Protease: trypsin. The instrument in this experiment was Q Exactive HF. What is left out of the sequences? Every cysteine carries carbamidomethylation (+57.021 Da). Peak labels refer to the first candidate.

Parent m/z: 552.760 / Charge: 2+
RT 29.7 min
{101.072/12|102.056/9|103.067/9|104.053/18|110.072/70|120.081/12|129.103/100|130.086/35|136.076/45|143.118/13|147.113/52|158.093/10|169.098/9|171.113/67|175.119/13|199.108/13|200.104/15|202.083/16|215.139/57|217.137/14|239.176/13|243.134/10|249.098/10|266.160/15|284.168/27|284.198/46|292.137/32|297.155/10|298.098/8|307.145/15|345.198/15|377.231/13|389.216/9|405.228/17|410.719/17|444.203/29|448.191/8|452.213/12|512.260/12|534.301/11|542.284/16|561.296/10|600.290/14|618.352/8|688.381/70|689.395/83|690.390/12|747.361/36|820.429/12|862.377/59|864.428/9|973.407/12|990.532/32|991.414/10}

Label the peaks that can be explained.
147.11 [y1+ +K] | 307.15 [y2+ +C] | 444.20 [y3+ +H] | 600.29 [y5+ +GV] | 747.36 [y6+ +F] | 862.38 [y7+ +D] | 243.13 [b2+ +IE] | 129.10 [y1-H2O+] | 130.09 [y1-NH3+] | 292.14 [y5-NH3++] | 973.41 [y8-H2O+] | 215.14 [a2+] | 102.06 [imm. E] | 110.07 [imm. H] | 120.08 [imm. F]

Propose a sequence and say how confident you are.
IEDFGVHCK
How sure: 0.99

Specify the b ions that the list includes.
b2.

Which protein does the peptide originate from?
COP9 signalosome complex subunit 5 (COPS5, Q92905), residues 211 to 219.